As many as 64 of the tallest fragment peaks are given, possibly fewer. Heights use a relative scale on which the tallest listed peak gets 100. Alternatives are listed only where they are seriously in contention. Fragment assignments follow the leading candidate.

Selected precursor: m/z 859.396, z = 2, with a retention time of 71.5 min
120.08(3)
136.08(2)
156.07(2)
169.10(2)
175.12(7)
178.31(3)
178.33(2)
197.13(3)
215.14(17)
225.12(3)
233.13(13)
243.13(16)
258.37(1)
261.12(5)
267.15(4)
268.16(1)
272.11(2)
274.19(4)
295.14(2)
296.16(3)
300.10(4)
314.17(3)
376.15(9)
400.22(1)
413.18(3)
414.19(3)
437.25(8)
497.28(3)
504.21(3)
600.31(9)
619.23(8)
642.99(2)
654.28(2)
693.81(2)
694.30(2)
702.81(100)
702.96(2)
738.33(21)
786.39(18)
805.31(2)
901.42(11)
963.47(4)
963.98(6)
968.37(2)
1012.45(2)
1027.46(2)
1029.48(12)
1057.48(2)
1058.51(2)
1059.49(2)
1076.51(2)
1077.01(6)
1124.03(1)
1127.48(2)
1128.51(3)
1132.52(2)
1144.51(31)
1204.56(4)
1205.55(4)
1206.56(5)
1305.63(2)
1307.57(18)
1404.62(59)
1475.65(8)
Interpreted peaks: y1 (175.12); y2 (274.19); y3 (437.25); y4 (600.31); y5 (786.39); y6 (901.42); y7 (1029.48); y8 (1144.51); y9 (1307.57); y9++ (654.28); y10 (1404.62); y10++ (702.81); y11 (1475.65); y11++ (738.33); b2 (243.13); b3 (314.17); y7-NH3 (1012.45); y8-NH3 (1127.48); y10-H2O++ (693.81); y10-NH3++ (694.30); b2-H2O (225.12); b3-H2O (296.16); a2 (215.14); internal-AP (169.10); internal-PY-CO (233.13); internal-PY (261.12); internal-PYD (376.15); internal-PYDQ (504.21); internal-PYDQD (619.23); internal-PYDQDW (805.31); imm. Y (136.08)
Best candidate: ELAPYDQDWYYVR
Confidence: 0.99
PTMs: none | Formula: C81H108N18O24 | Calculated monoisotopic mass: 1716.7784 Da | Order not shown by the fragments: E1-L2

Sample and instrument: The study's record names Yarrowia lipolytica and Rhodotorula toruloides. The peptides result from digestion with trypsin. Fragmented using HCD.